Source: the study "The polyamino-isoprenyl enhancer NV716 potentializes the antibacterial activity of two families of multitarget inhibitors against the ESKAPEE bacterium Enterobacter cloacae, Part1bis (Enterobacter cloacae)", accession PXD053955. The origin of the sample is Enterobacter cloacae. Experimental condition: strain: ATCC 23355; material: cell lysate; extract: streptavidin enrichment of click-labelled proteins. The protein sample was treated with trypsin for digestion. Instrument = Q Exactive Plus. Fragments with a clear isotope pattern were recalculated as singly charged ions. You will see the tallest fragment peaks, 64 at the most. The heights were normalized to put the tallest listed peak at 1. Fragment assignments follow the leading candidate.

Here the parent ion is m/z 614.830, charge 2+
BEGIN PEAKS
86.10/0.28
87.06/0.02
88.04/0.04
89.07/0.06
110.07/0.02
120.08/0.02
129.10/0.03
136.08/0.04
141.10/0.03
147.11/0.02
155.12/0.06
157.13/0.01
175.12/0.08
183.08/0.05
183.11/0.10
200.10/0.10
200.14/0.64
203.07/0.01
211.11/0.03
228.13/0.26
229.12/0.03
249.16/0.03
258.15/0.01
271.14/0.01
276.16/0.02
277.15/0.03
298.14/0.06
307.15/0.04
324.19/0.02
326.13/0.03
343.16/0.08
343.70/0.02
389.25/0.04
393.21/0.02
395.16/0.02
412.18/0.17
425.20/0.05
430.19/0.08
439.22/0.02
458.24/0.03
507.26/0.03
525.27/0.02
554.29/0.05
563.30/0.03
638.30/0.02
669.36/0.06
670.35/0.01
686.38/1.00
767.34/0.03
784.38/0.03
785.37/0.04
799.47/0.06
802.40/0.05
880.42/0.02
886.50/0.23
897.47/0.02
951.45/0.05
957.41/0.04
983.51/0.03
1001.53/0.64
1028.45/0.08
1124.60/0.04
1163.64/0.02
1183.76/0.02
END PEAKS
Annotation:
* 175.12 = y1 +R
* 389.25 = y3 +TL
* 686.38 = y6 +PAE
* 343.70 = y6²⁺
* 799.47 = y7 +I
* 886.50 = y8 +S
* 1001.53 = y9 +D
* 228.13 = b2 +NI
* 343.16 = b3 +D
* 430.19 = b4 +S
* 669.36 = y6-NH3
* 983.51 = y9-H2O
* 211.11 = b2-NH3
* 326.13 = b3-NH3
* 412.18 = b4-H2O
* 525.27 = b5-H2O
* 87.06 = a1
* 200.14 = a2
* 203.07 = internal DS
* 229.12 = internal ID
* 298.14 = internal PAE
* 86.10 = imm L/I
* 88.04 = imm D
Rank 1: NIDSIPAETLR (almost certain)
Share of listed intensity explained: 73%; Bond coverage: 6 of 10